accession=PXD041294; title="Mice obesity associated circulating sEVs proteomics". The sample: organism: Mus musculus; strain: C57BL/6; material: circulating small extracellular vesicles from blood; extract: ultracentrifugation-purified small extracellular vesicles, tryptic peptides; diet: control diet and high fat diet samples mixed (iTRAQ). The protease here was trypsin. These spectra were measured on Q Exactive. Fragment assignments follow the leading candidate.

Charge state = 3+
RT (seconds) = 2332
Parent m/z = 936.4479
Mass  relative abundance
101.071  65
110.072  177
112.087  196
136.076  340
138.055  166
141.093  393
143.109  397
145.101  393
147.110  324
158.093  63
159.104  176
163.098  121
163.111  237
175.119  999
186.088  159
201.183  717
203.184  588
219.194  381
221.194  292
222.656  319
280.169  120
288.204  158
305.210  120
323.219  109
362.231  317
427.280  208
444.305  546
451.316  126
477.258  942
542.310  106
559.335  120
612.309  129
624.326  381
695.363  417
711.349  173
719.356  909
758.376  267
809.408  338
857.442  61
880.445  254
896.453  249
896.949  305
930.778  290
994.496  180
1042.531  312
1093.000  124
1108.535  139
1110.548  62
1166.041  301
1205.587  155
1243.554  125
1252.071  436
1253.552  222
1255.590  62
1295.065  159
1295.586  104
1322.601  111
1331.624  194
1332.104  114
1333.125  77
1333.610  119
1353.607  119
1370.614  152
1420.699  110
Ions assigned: 101.071: immonium Q | 112.087: immonium R-NH3 | 136.076: immonium Y | 158.093: y1-NH3 | 175.119: y1 | 186.088: internal AN | 222.656: y3++ | 280.169: y4++ | 305.210: cleaved tag | 362.231: b1 | 427.280: y3-NH3 | 444.305: y3 | 477.258: b2 | 542.310: y4-NH3 | 559.335: y4 | 624.326: b3 | 695.363: b4 | 719.356: y12++ | 758.376: y6-NH3 | 809.408: b5 | 857.442: y7-NH3 | 880.445: b6 | 930.778: p-NH3+++ | 994.496: b7 | 1042.531: y9-NH3 | 1108.535: b8 | 1166.041: y20++ | 1205.587: y10-NH3 | 1255.590: b9 | 1353.607: b10-NH3 | 1370.614: b10 | 1420.699: y12-NH3
Interpretation: [iTRAQ8plex]-GDFANANNFDNTYGQVSEDLRR
Probability correct: 99%
Formula: C112[13C]7H179N36[15N]O42; Calculated mass: 2806.3214 Da; Mass error: +0.2 ppm; Matched intensity: 55%; Bonds covered: 13 of 21